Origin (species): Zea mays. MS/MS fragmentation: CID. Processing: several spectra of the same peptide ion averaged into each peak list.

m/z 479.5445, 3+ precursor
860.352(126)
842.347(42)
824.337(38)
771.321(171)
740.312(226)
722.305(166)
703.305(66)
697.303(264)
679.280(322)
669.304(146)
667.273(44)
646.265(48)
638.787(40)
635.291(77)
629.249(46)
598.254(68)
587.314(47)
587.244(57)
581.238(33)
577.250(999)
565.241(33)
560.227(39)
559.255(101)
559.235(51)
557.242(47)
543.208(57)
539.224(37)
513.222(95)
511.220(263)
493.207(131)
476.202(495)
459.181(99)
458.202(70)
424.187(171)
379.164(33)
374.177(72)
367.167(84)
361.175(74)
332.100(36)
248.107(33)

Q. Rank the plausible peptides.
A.
#1 ASHAGSWYTN(+0.98)DAR [99%]

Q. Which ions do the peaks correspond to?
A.
ion	m/z
internal TN(+0.98)D	332.100
y3	361.175
b4	367.167
b5	424.187
y4-H2O	458.202
y4-NH3	459.181
y4	476.202
b6-H2O	493.207
b6	511.220
y5-H2O	559.235
y5-NH3	560.227
y5	577.250
a7	669.304
b7-H2O	679.280
b7	697.303
y6-H2O	722.305
y6	740.312
b8-H2O	842.347
b8	860.352

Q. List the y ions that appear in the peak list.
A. y3, y4, y5 and y6.

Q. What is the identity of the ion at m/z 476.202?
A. The peak at m/z 476.202 is assigned to y4, which represents the last 4 residues (NDAR), charge 1+.

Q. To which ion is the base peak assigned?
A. The peak at m/z 577.250 is assigned to y5, which represents the last 5 residues (TNDAR), charge 1+.